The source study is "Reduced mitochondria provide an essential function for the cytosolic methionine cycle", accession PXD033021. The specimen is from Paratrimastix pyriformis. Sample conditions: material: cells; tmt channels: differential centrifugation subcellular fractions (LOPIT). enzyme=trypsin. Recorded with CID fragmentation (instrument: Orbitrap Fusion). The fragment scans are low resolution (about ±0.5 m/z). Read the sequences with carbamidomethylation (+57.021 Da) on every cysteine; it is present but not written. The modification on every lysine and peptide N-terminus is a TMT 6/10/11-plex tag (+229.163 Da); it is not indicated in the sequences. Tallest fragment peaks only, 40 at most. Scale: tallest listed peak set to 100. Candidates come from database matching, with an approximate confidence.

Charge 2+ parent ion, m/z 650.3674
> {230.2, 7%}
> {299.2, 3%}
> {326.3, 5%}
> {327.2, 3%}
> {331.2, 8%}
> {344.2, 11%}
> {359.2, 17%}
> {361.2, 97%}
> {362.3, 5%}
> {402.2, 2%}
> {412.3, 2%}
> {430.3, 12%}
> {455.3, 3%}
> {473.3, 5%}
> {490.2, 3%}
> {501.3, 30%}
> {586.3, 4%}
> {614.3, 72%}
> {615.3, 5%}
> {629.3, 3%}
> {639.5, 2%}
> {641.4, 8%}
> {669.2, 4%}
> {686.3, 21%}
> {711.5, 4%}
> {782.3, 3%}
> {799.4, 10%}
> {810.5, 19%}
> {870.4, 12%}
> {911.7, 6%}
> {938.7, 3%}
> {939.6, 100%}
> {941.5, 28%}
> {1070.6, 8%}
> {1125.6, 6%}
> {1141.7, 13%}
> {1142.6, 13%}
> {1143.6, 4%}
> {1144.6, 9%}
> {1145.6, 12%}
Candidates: {"EAALPVEWR": "confident"}
Mass error: +1.3 ppm
Matched intensity: 81%
Cleavages seen: 8 of 8
Organism: Paratrimastix pyriformis
Neutral mass: 1298.720 Da
Residues the ladder does not order: none
Annotation:
m/z 361.2: y2 +WR
m/z 490.2: y3 +E
m/z 686.3: y5 +PV
m/z 799.4: y6 +L
m/z 870.4: y7 +A
m/z 941.5: y8 +A
m/z 359.2: b1 +E
m/z 430.3: b2 +A
m/z 501.3: b3 +A
m/z 614.3: b4 +L
m/z 711.5: b5 +P
m/z 810.5: b6 +V
m/z 939.6: b7 +E
m/z 1125.6: b8 +W
m/z 669.2: y5-NH3
m/z 782.3: y6-NH3
m/z 412.3: b2-H2O
m/z 331.2: a1
m/z 402.2: a2
m/z 586.3: a4
m/z 641.4: precursor-H2O++
m/z 362.3: y2 13C
m/z 615.3: b4 13C